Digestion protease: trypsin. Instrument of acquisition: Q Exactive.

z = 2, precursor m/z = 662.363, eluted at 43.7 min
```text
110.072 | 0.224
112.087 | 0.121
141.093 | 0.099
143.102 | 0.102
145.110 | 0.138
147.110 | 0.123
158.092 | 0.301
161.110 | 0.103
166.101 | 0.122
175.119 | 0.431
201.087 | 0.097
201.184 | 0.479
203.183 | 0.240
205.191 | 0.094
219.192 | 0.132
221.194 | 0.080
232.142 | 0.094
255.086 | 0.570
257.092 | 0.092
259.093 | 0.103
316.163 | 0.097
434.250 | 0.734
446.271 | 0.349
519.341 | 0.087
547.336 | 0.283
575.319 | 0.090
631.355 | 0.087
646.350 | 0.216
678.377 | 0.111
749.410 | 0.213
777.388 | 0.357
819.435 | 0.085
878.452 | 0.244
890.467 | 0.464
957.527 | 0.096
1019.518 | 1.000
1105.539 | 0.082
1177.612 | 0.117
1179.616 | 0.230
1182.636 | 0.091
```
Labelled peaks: 112.087 -> R-NH3 immonium, 158.092 -> y1-NH3, 175.119 -> y1, 201.087 -> internal AE, 232.142 -> y2, 316.163 -> y3-NH3, 434.250 -> b1, 446.271 -> y4, 519.341 -> a2, 547.336 -> b2, 575.319 -> y5, 646.350 -> y6, 678.377 -> b3, 749.410 -> b4, 777.388 -> y7, 878.452 -> b5, 890.467 -> y8
Call: [iTRAQ8plex]-EIMAELTGR
Certainty: 0.99
PTMs: an iTRAQ 8-plex tag on the N-terminus
Chemical formula: C49[13C]7H98N15[15N]O18S
Intensity explained: 49%
Bond coverage: 7 of 8
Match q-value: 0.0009
Source protein: Pyruvate dehydrogenase E1 component subunit alpha (PDHA1, A0A142G5I5)
Protein positions: 136-144
Taxon: Ctenopharyngodon idella
Observed mass: 1322.711 Da
Residues the ladder does not order: L6-T7